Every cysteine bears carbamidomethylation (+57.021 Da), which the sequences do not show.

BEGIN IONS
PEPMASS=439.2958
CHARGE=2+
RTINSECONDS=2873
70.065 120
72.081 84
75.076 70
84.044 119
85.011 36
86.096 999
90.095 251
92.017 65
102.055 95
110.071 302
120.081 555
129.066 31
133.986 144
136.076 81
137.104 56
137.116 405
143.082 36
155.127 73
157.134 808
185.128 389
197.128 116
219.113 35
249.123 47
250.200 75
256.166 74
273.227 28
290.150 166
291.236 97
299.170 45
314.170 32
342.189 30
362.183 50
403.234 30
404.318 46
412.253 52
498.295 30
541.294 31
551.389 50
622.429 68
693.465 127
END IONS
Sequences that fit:
1. ALAAFLK(+8.01)K(+8.01), confident, 99%
Mods: a heavy SILAC label on K7 and a heavy SILAC label on K8 | Elemental formula: C30[13C]12H72N6[15N]4O9 | Calculated monoisotopic mass: 876.5768 Da | Error: +0.3 ppm | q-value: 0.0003 | Species: Homo sapiens | Measured neutral mass: 876.577 Da | Order not shown by the fragments: A1-L2
Annotated peaks: y1 = 155.127; y2 = 291.236; y3 = 404.318; y4 = 551.389; y5 = 622.429; y6 = 693.465; b2 = 185.128; b3 = 256.166; y1-H2O = 137.116; y2-H2O = 273.227; a2 = 157.134; internal AA = 143.082; internal AF = 219.113; internal LK(+8.01) = 250.200; internal AAF = 290.150; internal LAAF = 403.234; immonium L/I = 86.096; immonium F = 120.081

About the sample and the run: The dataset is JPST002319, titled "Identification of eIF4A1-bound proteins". Species sampled: Homo sapiens. Proteolytic enzyme: trypsin. Instrument used: Q Exactive.